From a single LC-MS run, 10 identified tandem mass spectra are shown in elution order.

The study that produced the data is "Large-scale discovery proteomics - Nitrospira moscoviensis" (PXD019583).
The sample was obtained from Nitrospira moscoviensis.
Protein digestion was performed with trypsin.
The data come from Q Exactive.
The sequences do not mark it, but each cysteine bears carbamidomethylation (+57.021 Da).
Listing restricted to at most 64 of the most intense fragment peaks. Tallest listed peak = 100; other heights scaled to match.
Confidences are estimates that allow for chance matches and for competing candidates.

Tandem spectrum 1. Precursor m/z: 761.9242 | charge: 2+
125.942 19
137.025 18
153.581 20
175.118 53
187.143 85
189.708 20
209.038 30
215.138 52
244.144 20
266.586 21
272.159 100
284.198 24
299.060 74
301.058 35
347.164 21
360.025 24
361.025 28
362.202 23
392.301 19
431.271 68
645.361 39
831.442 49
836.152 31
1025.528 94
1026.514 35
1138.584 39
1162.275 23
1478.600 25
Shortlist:
* TIGLIGHWVDQKR - near certain, 99%
Mods: none
Chemical formula: C69H111N21O18
Intensity explained: 52%
From protein: ATP citrate lyase, alpha subunit (aclA, A0A0K2G940)
Observed mass: 1521.834 Da
Peak labels: [(175.118, "y_1 +R"), (431.271, "y_3 +QK"), (645.361, "y_5 +VD"), (831.442, "y_6 +W"), (1025.528, "y_8 +GH"), (215.138, "b_2 +TI"), (272.159, "b_3 +G"), (187.143, "a_2"), (284.198, "int. IGL")]

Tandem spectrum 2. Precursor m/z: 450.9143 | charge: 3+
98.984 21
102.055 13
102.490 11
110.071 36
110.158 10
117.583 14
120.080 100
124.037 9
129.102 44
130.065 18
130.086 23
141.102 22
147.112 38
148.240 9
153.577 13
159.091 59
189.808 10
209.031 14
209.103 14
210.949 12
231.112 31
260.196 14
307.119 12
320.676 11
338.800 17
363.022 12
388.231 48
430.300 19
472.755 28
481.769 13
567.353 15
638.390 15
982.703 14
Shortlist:
* EFIWHAHLGLK - near certain, 99%
Mods: none
Chemical formula: C66H95N17O14
Intensity explained: 63%
From protein: Uncharacterized protein (NITMOv2_1741, A0A0K2GB14)
Observed mass: 1349.721 Da
Peak labels: [(147.112, "y_1 +K"), (260.196, "y_2 +L"), (430.300, "y_4 +LG"), (567.353, "y_5 +H"), (638.390, "y_6 +A"), (388.231, "y_7^2 +H"), (129.102, "y_1-H2O"), (130.086, "y_1-NH3"), (472.755, "y_8-NH3^2"), (102.055, "a_1"), (209.103, "int. HA"), (110.071, "H immonium"), (120.080, "F immonium"), (159.091, "W immonium")]

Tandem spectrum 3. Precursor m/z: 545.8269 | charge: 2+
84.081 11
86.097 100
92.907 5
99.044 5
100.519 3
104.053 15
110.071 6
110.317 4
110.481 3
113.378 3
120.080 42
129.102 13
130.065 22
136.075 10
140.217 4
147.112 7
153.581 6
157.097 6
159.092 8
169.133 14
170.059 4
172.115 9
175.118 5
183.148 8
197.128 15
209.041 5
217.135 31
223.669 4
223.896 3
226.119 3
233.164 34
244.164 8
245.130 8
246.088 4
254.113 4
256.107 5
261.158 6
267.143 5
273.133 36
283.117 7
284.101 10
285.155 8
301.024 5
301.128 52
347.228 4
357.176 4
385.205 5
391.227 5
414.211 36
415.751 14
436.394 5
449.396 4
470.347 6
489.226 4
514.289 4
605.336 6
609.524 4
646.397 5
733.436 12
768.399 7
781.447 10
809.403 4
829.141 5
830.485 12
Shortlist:
* LFPSSLVTVK - very likely, 90%
Mods: none
Chemical formula: C52H87N11O14
Intensity explained: 34%
From protein: Rhodanese domain-containing protein (NITMOv2_1005, A0A0K2GA36)
Observed mass: 1089.639 Da
Peak labels: [(147.112, "y_1 +K"), (347.228, "y_3 +TV"), (733.436, "y_7"), (415.751, "y_8^2 +P"), (261.158, "b_2 +LF"), (129.102, "y_1-H2O"), (233.164, "a_2"), (385.205, "int. PSSL"), (84.081, "K-NH3 immonium"), (86.097, "L/I immonium"), (120.080, "F immonium")]

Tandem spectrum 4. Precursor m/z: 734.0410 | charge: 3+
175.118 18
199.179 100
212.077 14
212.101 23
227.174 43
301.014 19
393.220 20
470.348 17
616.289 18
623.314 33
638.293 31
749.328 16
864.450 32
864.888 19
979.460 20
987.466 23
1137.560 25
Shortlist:
* IIASALNQDHCIQITEAFR - very likely, 90%
Mods: only the fixed ones
Chemical formula: C95H154N28O30S
Intensity explained: 62%
From protein: Putative helicase (NITMOv2_3787, A0A0K2GGT4)
Observed mass: 2199.101 Da
Peak labels: [(175.118, "y_1 +R"), (393.220, "y_3 +AF"), (623.314, "y_5 +TE"), (864.450, "y_7 +QI"), (1137.560, "y_9 +CI"), (987.466, "y_17^2"), (227.174, "b_2 +II"), (199.179, "a_2")]

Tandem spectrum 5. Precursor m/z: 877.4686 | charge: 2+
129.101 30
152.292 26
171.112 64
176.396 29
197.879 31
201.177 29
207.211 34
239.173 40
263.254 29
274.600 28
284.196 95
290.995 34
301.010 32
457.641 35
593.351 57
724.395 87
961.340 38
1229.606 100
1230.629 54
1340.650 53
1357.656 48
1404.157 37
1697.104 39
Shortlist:
* VALIQGSFVDMPLHAR - very likely, 90%
Mods: none
Chemical formula: C79H128N22O21S
Intensity explained: 48%
From protein: Ribosomal RNA small subunit methyltransferase H (mraW, A0A0K2G7Z3)
Observed mass: 1752.923 Da
Peak labels: [(593.351, "y_5"), (724.395, "y_6 +M"), (1229.606, "y_11"), (1357.656, "y_12 +Q"), (171.112, "b_2 +VA"), (284.196, "b_3 +L"), (1340.650, "y_12-NH3")]

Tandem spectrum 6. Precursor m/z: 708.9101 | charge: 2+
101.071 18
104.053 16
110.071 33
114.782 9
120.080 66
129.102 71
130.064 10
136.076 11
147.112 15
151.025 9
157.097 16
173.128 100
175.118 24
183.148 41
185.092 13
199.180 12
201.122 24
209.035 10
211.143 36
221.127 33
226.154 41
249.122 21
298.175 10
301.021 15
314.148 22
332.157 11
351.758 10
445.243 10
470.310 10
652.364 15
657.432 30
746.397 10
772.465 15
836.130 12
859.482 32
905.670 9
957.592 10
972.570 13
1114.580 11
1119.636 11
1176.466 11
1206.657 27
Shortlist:
* LPSFLSDAGILKR - near certain, 99%
Mods: none
Chemical formula: C65H109N17O18
Intensity explained: 32%
From protein: Outer membrane protein assembly factor BamA (NITMOv2_3540, A0A0K2GH52)
Observed mass: 1415.806 Da
Peak labels: [(175.118, "y_1 +R"), (657.432, "y_6"), (772.465, "y_7 +D"), (972.570, "y_9 +LS"), (652.364, "y_12^2 +PSF"), (211.143, "b_2 +LP"), (298.175, "b_3 +S"), (445.243, "b_4 +F"), (183.148, "a_2"), (314.148, "int. PSF-H2O"), (332.157, "int. PSF"), (120.080, "F immonium")]

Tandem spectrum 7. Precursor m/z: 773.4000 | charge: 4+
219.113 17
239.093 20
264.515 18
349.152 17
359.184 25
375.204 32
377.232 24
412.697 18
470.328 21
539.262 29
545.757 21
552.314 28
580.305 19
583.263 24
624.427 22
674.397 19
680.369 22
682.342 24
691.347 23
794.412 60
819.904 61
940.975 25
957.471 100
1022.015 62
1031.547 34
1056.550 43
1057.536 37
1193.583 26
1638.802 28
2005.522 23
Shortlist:
* QAGLLDHVTLPAVHPSNFHVYNQYTIR - very likely, 90%
Mods: none
Chemical formula: C141H212N40O39
Intensity explained: 62%
From protein: Pleiotropic regulatory protein (degT, A0A0K2GGR5)
Observed mass: 3089.571 Da
Peak labels: [(552.314, "y_4"), (680.369, "y_5 +Q"), (794.412, "y_6 +N"), (957.471, "y_7 +Y"), (1056.550, "y_8 +V"), (1193.583, "y_9 +H"), (1638.802, "y_13"), (819.904, "y_13^2"), (1022.015, "y_17^2"), (580.305, "b_6-H2O"), (359.184, "b_7-H2O^2"), (1031.547, "b_10-NH3"), (940.975, "b_18-NH3^2"), (349.152, "int. SNF"), (583.263, "int. PSNFH")]

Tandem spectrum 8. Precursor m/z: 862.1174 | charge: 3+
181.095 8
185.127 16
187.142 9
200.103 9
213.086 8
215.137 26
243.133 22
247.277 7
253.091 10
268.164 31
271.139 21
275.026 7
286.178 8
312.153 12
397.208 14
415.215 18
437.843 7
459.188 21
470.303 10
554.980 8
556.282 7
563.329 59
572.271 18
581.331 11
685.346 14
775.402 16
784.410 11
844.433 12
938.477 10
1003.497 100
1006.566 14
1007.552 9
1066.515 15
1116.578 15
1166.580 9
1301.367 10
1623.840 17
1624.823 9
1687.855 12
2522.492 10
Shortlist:
* ATLEIAAQVPDVM[Oxidation]IIPMPDYRPK - very likely, 85%
Mods: oxidation on M13
Chemical formula: C116H190N28O34S2
Intensity explained: 73%
From protein: 2-oxoglutarate:ferredoxin oxidoreductase delta subunit (forD, A0A0K2G932)
Observed mass: 2583.330 Da
Peak labels: [(563.329, "y_4"), (775.402, "y_6 +PD"), (1003.497, "y_8 +PM"), (1116.578, "y_9 +I"), (1687.855, "y_14"), (844.433, "y_14^2"), (286.178, "b_3 +ATL"), (415.215, "b_4 +E"), (1623.840, "y_14-CH4SO"), (268.164, "b_3-H2O"), (397.208, "b_4-H2O"), (581.331, "b_6-H2O"), (185.127, "int. IA"), (187.142, "int. TL-CO"), (200.103, "int. AQ"), (213.086, "int. PD"), (215.137, "int. TL"), (243.133, "int. LE"), (271.139, "int. AAQ"), (312.153, "int. VPD"), (459.188, "int. PDVM[Oxidation]"), (572.271, "int. PDVM[Oxidation]I")]

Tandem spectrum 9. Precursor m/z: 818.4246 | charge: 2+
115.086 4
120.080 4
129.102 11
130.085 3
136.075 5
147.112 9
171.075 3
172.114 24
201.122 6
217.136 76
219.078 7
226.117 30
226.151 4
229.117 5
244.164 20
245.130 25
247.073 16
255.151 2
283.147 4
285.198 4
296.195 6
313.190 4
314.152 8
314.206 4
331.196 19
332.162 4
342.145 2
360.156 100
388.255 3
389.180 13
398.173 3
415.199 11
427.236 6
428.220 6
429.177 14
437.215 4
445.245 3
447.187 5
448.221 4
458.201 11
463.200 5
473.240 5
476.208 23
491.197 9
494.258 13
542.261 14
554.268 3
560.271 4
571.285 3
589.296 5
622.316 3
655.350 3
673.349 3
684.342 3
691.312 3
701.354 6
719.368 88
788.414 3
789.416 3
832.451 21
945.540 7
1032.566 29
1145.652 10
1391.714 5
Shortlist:
* MIDMLSLLPQYSPK - near certain, 99%
Mods: none
Chemical formula: C74H122N16O21S2
Intensity explained: 78%
From protein: DNA-directed RNA polymerase subunit omega (rpoZ, A0A0K2GC18)
Observed mass: 1634.835 Da
Peak labels: [(147.112, "y_1 +K"), (244.164, "y_2 +P"), (331.196, "y_3 +S"), (494.258, "y_4 +Y"), (622.316, "y_5 +Q"), (719.368, "y_6 +P"), (832.451, "y_7 +L"), (945.540, "y_8 +L"), (1032.566, "y_9 +S"), (1145.652, "y_10 +L"), (1391.714, "y_12 +DM"), (245.130, "b_2 +MI"), (360.156, "b_3 +D"), (491.197, "b_4 +M"), (691.312, "b_6 +LS"), (129.102, "y_1-H2O"), (130.085, "y_1-NH3"), (701.354, "y_6-H2O"), (342.145, "b_3-H2O"), (217.136, "a_2"), (332.162, "a_3"), (463.200, "a_4"), (201.122, "int. LS"), (219.078, "int. DM-CO"), (226.117, "int. PQ"), (229.117, "int. ID"), (247.073, "int. DM"), (296.195, "int. LSL-H2O"), (314.206, "int. LSL"), (389.180, "int. PQY"), (445.245, "int. MLSL"), (447.187, "int. DMLS"), (473.240, "int. IDML"), (476.208, "int. PQYS"), (136.075, "Y immonium")]

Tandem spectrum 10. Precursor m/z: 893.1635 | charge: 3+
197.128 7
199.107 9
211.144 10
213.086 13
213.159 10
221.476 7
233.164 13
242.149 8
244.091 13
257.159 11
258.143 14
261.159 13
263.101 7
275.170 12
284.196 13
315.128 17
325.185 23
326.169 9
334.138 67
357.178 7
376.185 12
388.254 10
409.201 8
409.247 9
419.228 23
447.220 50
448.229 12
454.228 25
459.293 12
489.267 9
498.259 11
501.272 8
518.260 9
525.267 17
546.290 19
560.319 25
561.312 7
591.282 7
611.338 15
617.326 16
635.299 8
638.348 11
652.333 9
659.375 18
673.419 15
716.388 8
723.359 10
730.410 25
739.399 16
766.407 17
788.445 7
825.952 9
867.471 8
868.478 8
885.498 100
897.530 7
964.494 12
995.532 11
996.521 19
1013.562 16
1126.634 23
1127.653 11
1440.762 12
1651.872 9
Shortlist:
* ADFIIVAVPTPINEALQPDLTALQK - near certain, 98%
Mods: none
Chemical formula: C123H201N29O37
Intensity explained: 74%
From protein: UDP-glucose/GDP-mannose dehydrogenase family protein (NITMOv2_3370, A0A0K2GGL3)
Observed mass: 2676.469 Da
Peak labels: [(275.170, "y_2 +QK"), (388.254, "y_3 +L"), (459.293, "y_4 +A"), (673.419, "y_6 +LT"), (788.445, "y_7 +D"), (885.498, "y_8 +P"), (1013.562, "y_9 +Q"), (1126.634, "y_10 +L"), (1440.762, "y_13 +NEA"), (825.952, "y_15^2 +PI"), (334.138, "b_3 +ADF"), (447.220, "b_4 +I"), (659.375, "b_6 +IV"), (730.410, "b_7 +A"), (257.159, "y_2-H2O"), (258.143, "y_2-NH3"), (868.478, "y_8-NH3"), (996.521, "y_9-NH3"), (867.471, "y_16-H2O^2"), (419.228, "a_4"), (197.128, "int. VP"), (199.107, "int. PT"), (211.144, "int. PI"), (213.086, "int. PD"), (213.159, "int. IV"), (233.164, "int. FI-CO"), (242.149, "int. LQ"), (244.091, "int. NE"), (261.159, "int. FI"), (263.101, "int. DF"), (284.196, "int. IVA"), (315.128, "int. NEA"), (325.185, "int. PIN"), (326.169, "int. PDL"), (357.178, "int. INE"), (376.185, "int. DFI"), (454.228, "int. PINE"), (489.267, "int. DFII"), (525.267, "int. PINEA"), (611.338, "int. PDLTAL"), (638.348, "int. PINEAL")]